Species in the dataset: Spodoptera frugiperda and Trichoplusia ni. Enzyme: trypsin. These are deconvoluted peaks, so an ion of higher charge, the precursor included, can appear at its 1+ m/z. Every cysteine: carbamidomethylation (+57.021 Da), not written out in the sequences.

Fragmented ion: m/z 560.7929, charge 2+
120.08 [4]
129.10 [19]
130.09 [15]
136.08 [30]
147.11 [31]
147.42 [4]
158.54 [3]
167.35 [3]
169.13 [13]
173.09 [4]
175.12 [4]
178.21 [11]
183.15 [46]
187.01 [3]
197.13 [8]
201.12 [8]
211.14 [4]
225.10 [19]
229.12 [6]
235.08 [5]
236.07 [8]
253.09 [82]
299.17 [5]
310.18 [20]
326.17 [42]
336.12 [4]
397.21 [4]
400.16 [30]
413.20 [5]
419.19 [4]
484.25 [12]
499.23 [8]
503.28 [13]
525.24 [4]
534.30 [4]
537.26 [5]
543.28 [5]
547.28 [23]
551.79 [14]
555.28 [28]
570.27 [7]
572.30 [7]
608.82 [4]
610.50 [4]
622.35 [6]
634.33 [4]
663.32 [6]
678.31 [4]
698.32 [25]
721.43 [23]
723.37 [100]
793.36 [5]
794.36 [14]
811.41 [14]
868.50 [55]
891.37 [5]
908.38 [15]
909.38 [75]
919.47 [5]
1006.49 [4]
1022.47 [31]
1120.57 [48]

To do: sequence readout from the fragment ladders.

From precursor m/z 560.7929 and charge 2+, the neutral mass comes to 1119.571 Da.

With water plus a proton (19.018) as the starting point, the y ladder from the C-terminus reads:
y1 147.11: +128.09 = K
y2 310.18: +163.07 = Y
y 622.35: +312.17 = an unassigned stretch
y 721.43: +99.08 = V
y 868.50: +147.07 = F
From: last y ion; to: whole peptide (MH+); difference: 252.08 = possibly D + H

The b series goes from the N-terminus, and its starting value is a proton (1.007):
b2 253.09: +252.08 = possibly D + H
b3 400.16: +147.07 = F
b4 499.23: +99.07 = V
b5 570.27: +71.04 = A
b6 698.32: +128.05 = Q
b7 811.41: +113.09 = L/I
MH+ minus water minus the last b ion: 291.16 = possibly K + Y

These singly charged ions give only part of the sequence: {252.08}FVAQLYK. L stands for leucine or isoleucine, which have the same mass.

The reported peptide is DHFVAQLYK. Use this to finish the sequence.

Gap 252.08 -> DH (252.086)
Its calculated mass is 1119.571 Da, and the precursor gives 1119.571.

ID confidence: 99%
Ion assignments: y1 147.11, y2 310.18, y5 622.35, y6 721.43, y7 868.50, y8^2+ 503.28, b2 253.09, b3 400.16, b4 499.23, b5 570.27, b6 698.32, b7 811.41, y1-H2O 129.10, y1-NH3 130.09, y4-NH3 534.30, b2-H2O 235.08, b7-H2O^2+ 397.21, a2 225.10, precursor-H2O^2+ 551.79, imm F 120.08, imm Y 136.08